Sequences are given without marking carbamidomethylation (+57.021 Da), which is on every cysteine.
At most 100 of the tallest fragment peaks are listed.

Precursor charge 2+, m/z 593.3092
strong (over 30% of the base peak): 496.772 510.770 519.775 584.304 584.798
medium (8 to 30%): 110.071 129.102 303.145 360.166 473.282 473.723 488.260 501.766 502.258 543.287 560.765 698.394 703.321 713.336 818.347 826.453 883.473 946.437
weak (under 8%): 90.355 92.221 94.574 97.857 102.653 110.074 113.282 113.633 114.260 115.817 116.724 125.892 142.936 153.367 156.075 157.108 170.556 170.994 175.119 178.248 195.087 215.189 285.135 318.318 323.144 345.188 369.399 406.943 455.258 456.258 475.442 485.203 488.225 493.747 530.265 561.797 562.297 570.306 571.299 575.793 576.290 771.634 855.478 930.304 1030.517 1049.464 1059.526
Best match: RTSKPQQGHF
Reliability: 99%
Could also be: none found
Modifications: none
Precursor error: -1.0 ppm
Bonds covered: 6 of 9
From protein: Large ribosomal subunit protein uL3 (rplC, A0A0S3UJT6)
Taxon: Prevotella intermedia
Observed mass: 1184.604 Da
Peptide ends: one end was not made by the enzyme
Residues the ladder does not order: R1-S3, P5-Q6
Explained peaks: imm. H 110.071, int GH 195.087, y2-H2O 285.135, y2 303.145, int QGH 323.144, b3 345.188, y3 360.166, b4-NH3 456.258, b4 473.282, y4 488.225, b9-H2O²⁺ 501.766, b9-NH3²⁺ 502.258, b9²⁺ 510.770, precursor-H2O²⁺ 584.304, precursor-NH3²⁺ 584.798, b6 698.394, y6 713.336, b7 826.453, a8 855.478, b8 883.473

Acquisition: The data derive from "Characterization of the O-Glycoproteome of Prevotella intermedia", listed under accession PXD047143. Species of origin: Prevotella intermedia ATCC 25611 = DSM 20706. The sample: strain: ATCC 25611. Digestion was done with trypsin. Source instrument: Orbitrap Fusion Lumos.